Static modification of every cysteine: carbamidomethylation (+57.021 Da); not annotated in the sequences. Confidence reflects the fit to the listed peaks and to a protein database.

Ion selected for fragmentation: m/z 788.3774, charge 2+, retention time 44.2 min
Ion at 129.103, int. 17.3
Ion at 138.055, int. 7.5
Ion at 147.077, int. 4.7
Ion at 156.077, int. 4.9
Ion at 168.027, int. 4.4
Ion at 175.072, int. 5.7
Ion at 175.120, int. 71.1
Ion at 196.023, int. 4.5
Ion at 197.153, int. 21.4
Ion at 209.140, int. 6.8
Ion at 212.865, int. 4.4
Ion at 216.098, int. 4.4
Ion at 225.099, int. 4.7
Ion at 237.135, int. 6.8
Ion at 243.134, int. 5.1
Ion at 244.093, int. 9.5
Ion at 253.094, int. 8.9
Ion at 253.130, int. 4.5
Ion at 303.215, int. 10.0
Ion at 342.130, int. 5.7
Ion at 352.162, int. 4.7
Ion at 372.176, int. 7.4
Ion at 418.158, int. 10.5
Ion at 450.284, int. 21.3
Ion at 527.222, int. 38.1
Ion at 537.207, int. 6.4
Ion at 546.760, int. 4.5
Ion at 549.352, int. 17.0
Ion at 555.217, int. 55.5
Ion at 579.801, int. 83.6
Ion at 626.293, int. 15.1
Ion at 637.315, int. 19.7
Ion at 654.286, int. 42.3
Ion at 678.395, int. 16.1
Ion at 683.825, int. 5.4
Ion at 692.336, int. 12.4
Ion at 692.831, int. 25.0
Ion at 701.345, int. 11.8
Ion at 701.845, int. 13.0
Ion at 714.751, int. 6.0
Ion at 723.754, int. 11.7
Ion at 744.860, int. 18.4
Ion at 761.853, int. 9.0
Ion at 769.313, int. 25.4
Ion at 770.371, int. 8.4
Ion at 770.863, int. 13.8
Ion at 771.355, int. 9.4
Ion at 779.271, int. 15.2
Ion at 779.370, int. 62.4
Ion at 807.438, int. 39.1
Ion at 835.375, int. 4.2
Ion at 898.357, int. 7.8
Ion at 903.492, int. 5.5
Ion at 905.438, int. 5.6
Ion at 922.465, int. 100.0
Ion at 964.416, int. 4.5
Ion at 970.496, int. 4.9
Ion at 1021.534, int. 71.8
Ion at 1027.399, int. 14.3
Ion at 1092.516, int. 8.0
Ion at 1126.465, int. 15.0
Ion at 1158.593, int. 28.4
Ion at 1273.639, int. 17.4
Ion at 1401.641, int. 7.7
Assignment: SSQDHVDEEVFKR
Match probability: 99%
Modifications: none; Theoretical neutral mass: 1574.7325 Da; Precursor mass error: +4.9 ppm; Share of listed intensity explained: 81%; Cleavages seen: 12 of 12; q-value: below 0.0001; Protein match: Serine/threonine-protein kinase RIO1 (RIOK1, Q9BRS2); Protein positions: 415-427; Protein's organism: Homo sapiens; Neutral mass: 1574.740 Da; Residues whose order the peaks leave open: none
Ions assigned:
  922.47 y7
  579.80 y9 2+
  1021.53 y8
  175.12 y1
  779.37 prec-H2O 2+
  555.22 b5
  654.29 b6
  807.44 y6
  527.22 a5
  1158.59 y9
  769.31 b7
  692.83 y11-NH3 2+
  450.28 y3
  637.32 y10 2+
  744.86 y12 2+
  549.35 y4
  678.40 y5
  626.29 a6
  1126.47 b10
  1027.40 b9
  701.85 y11 2+ isotope
  692.34 y11-H2O 2+
  701.35 y11 2+
  418.16 b4
  303.22 y2
  244.09 QD internal
  253.09 DH internal
  898.36 b8
  1401.64 b12
  237.14 HV internal
  209.14 HV-CO internal
  537.21 b5-H2O
  175.07 b2
  905.44 y7-NH3
  147.08 a2
  352.16 DHV internal
  225.10 DH-CO internal
  216.10 SQ internal

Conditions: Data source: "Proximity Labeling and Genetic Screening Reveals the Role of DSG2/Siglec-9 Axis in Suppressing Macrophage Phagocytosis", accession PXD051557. Derived from Homo sapiens. Sample details: strain: A375 melanoma cell line; material: cells; extract: streptavidin enrichment of biotinylated proteins. Proteins were subjected to digestion with trypsin. The fragmentation method was HCD, and the measurements were made on Q Exactive.